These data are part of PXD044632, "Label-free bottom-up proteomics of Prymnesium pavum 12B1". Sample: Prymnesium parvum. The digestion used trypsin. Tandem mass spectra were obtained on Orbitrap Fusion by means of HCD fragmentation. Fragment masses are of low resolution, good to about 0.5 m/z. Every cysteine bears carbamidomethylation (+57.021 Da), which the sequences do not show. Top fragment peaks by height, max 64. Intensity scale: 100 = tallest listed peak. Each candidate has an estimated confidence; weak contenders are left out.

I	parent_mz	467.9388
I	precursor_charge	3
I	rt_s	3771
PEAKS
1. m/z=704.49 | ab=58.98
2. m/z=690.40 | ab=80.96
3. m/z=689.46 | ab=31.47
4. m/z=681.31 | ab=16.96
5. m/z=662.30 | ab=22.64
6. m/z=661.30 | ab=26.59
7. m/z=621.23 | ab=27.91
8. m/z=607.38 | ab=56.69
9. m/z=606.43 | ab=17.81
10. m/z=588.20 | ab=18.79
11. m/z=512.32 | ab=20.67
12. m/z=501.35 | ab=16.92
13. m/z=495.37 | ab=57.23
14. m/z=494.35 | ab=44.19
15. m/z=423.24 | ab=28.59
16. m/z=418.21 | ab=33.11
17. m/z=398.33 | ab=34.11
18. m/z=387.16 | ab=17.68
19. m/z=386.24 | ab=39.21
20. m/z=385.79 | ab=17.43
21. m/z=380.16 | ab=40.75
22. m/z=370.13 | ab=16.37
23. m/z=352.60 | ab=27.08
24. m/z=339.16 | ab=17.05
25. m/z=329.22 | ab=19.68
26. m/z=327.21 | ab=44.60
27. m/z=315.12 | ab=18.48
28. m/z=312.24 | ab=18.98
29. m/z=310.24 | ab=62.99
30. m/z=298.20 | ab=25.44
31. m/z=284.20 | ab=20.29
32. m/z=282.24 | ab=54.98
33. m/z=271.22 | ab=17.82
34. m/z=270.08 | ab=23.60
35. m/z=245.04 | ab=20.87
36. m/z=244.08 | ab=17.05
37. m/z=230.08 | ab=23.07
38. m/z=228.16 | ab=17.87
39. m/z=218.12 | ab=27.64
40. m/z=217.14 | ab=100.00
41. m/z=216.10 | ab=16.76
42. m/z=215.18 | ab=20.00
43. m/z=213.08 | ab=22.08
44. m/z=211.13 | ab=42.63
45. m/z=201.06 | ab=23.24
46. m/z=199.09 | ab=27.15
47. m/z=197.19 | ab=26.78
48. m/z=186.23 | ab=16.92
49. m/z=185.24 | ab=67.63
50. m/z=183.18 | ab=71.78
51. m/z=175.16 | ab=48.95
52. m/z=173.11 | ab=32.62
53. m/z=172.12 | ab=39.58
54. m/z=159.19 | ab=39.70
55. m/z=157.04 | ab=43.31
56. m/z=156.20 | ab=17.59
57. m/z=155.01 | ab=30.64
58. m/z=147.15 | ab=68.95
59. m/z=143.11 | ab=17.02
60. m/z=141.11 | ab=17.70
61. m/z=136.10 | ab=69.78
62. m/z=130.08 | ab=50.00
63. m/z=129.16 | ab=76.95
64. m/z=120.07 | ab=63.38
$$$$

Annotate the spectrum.
147.15 = y1, 310.24 = y2, 423.24 = y3, 494.35 = y4, 607.38 = y5, 704.49 = y6, 588.20 = y11^2+, 228.16 = b2, 327.21 = b3, 512.32 = b5, 129.16 = y1-H2O, 312.24 = b6-H2O^2+, 398.33 = b4 or b8^2+, 136.10 = Imm-Y

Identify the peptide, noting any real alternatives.
KVVANEGPLALYK, almost certain, 99%

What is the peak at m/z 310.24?
m/z 310.24 corresponds to y2, i.e. the last 2 residues (YK), charge 1+.

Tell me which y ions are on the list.
y1, y2, y3, y4, y5, y6 and y11.

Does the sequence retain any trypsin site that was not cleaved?
Number missed: 1, directly after K1.

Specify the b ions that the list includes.
b2, b3 and b5.